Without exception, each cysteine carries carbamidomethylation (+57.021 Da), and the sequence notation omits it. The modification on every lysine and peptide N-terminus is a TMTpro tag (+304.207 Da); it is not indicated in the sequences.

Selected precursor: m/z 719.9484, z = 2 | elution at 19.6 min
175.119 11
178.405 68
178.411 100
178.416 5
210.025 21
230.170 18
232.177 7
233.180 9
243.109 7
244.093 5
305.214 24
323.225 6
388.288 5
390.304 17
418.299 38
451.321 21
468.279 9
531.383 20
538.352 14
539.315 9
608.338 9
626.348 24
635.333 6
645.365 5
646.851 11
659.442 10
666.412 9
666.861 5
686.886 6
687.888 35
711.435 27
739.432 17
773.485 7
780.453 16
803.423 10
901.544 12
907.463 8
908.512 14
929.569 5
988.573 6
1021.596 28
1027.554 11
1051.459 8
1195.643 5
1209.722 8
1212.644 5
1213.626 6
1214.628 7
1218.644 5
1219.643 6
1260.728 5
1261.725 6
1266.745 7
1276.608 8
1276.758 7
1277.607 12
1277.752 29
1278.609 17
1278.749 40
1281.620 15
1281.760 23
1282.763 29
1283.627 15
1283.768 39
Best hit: ILQNQSK
Chance of being right: 99%
Runners-up: nothing close
PTMs: only the fixed ones; Calculated monoisotopic mass: 1437.8801 Da; Precursor mass error: +1.5 ppm; Matched intensity: 27%; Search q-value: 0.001; Protein match: Kinetochore-associated protein DSN1 homolog (DSN1, Q9H410); Location: 277-283; Precursor neutral mass: 1437.882 Da
Fragment ions: 451.321 (y1), 538.352 (y2), 666.412 (y3), 780.453 (y4), 908.512 (y5), 1021.596 (y6), 418.299 (b1), 531.383 (b2), 659.442 (b3), 773.485 (b4), 901.544 (b5), 988.573 (b6), 390.304 (a1), 711.435 (prec-NH3^2+), 305.214 (whole tag)

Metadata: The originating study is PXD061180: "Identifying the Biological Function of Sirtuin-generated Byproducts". Organism(s): Homo sapiens. Sample conditions: strain: HCT116; material: cell lysate; extract: soluble fraction after 48-58 °C heat gradient; multiplexed treatments: water control, O-acetyl-ADP-ribose, ADP-ribose, nicotinamide, NAD, AMP (1 mM each). Digestion enzyme: trypsin. Peptides were fragmented with HCD and the spectra were recorded on Orbitrap Fusion Lumos.